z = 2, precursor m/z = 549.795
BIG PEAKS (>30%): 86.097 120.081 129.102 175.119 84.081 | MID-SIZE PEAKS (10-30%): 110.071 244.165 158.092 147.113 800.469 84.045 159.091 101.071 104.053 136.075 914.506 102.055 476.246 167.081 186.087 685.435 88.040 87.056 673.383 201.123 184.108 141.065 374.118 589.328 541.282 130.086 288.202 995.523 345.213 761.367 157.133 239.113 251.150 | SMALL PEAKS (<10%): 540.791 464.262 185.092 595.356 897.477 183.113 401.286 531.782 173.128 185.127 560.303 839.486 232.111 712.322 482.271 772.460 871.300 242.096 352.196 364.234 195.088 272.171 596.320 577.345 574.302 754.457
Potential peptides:
1. QMMLIHTPK [99%]
Elemental formula: C48H83N13O12S2; Intensity explained: 44%; Backbone bonds with an ion: 6 of 8; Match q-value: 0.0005; Precursor neutral mass: 1097.575 Da; Order not fixed by the main ion series: Q1-M2, M3-L4
Interpreted peaks: immonium L/I = 86.097; y1-H2O = 129.102; immonium K-NH3 = 84.081; immonium H = 110.071; y2 = 244.165; y1 = 147.113; immonium Q-NH3 = 84.045; a1 = 101.071; immonium M = 104.053; b3-NH3 = 374.118; precursor-NH3²⁺ = 541.282; y1-NH3 = 130.086; y3 = 345.213; precursor-H2O²⁺ = 540.791; y4-H2O = 464.262; y5 = 595.356; y7 = 839.486; a2 = 232.111; y4 = 482.271; b2-H2O = 242.096; internal IHT = 352.196; internal LIH = 364.234; y5-H2O = 577.345

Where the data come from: The sample under study is from Mus musculus. Recorded for this sample: material: whole brain; genotype: wild type (Grb2 fl/fl control). Proteins were digested with trypsin. Instrument = Q Exactive Plus; fragmentation = HCD.